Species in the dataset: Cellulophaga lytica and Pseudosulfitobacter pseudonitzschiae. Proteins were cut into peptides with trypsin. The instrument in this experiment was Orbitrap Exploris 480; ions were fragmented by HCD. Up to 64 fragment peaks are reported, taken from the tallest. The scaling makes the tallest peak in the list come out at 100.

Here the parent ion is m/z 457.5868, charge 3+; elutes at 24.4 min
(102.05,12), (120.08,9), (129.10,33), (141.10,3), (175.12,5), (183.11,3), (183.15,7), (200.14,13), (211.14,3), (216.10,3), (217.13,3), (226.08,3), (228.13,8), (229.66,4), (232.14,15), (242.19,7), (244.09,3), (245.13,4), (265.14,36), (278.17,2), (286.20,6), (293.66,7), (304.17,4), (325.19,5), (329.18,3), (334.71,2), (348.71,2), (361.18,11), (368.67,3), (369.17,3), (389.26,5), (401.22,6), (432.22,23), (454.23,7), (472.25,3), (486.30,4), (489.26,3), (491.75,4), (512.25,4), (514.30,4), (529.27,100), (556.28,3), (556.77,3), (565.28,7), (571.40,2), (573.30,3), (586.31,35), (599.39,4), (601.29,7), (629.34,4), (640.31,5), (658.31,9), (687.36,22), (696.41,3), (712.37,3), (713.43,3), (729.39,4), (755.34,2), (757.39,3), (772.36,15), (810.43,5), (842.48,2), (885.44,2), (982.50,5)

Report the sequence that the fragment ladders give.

The precursor, m/z 457.5868 with charge state 3+, has neutral mass 1369.739 Da.

The y-ion series, read from the C-terminus, with a start of 19.018 (water plus a proton):
y1 175.12: +156.10 = R
y2 232.14: +57.02 = G
y3 361.18: +129.04 = E
y4 432.22: +71.04 = A
y5 529.27: +97.05 = P
y6 658.31: +129.04 = E
y7 772.36: +114.05 = N
y8 885.44: +113.08 = L/I
y9 982.50: +97.06 = P
MH+ - last y ion: 388.25 = unidentified residues

b series, read from the N-terminus, beginning at a proton (1.007):
b2 242.19: +241.18 = a gap, perhaps K + L/I
b3 389.26: +147.07 = F
b4 486.30: +97.04 = P
b5 599.39: +113.09 = L/I
b6 713.43: +114.04 = N
b7 842.48: +129.05 = E

Reading, N- to C-terminus: <241.18>FPLNEPAEGR (unresolved stretches are given as masses). L = Leu or Ile.

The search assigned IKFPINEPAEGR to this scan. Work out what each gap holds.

241.18: IK, 241.179 by calculation
The whole peptide comes to 1369.735 Da, against 1369.739 measured.

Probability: 99%
Explained peaks: 102.05 -> immonium E, 120.08 -> immonium F, 175.12 -> y1, 183.15 -> int. PI-CO, 211.14 -> int. PI, 216.10 -> int. NE-CO, 217.13 -> int. FP-CO, 226.08 -> int. NE-H2O, 232.14 -> y2, 242.19 -> b2, 244.09 -> int. NE, 245.13 -> int. FP, 265.14 -> y5^2+, 325.19 -> int. PIN, 348.71 -> b6-NH3^2+, 361.18 -> y3, 389.26 -> b3, 432.22 -> y4, 454.23 -> int. PINE, 472.25 -> int. FPIN, 486.30 -> b4, 491.75 -> y9^2+, 512.25 -> y5-NH3, 529.27 -> y5, 556.28 -> y10-H2O^2+, 556.77 -> y10-NH3^2+, 565.28 -> y10^2+, 571.40 -> a5, 599.39 -> b5, 629.34 -> y11^2+, 640.31 -> y6-H2O, 658.31 -> y6, 696.41 -> b6-NH3, 713.43 -> b6, 755.34 -> y7-NH3, 772.36 -> y7, 842.48 -> b7, 885.44 -> y8, 982.50 -> y9
Likely interfering peptide: NLTPWQR (2+, m/z 457.75): 228.13 -> b2, 329.18 -> b3, 489.26 -> y3, 586.31 -> y4, 687.36 -> y5